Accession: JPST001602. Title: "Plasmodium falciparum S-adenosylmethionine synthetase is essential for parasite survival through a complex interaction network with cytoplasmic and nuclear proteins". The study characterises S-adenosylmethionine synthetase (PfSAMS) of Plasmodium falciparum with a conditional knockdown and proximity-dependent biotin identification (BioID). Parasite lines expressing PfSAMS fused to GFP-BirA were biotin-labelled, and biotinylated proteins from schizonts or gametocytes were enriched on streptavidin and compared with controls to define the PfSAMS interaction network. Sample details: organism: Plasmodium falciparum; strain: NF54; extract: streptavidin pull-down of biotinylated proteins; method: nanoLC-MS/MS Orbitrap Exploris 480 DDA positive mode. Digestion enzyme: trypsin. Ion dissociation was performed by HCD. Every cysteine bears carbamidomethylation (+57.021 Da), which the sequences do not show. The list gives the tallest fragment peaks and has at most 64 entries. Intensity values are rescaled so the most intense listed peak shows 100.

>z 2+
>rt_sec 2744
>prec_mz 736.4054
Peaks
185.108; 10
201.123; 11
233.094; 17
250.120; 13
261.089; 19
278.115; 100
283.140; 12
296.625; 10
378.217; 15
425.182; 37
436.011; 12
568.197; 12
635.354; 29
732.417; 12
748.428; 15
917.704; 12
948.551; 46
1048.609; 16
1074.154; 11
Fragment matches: 278.12 b2 | 948.55 y8 | 425.18 b3 | 635.35 y5 | 261.09 b2-NH3 | 748.43 y6 | 250.12 a2 | 201.12 internal VT
Suggested sequence: YNFVTVLFNNLK
Chance of being right: 90%
Chemical formula: C71H106N16O18
Calculated mass: 1470.7871 Da
Order not shown by the fragments: Y1-N2, T5-V6, F8-K12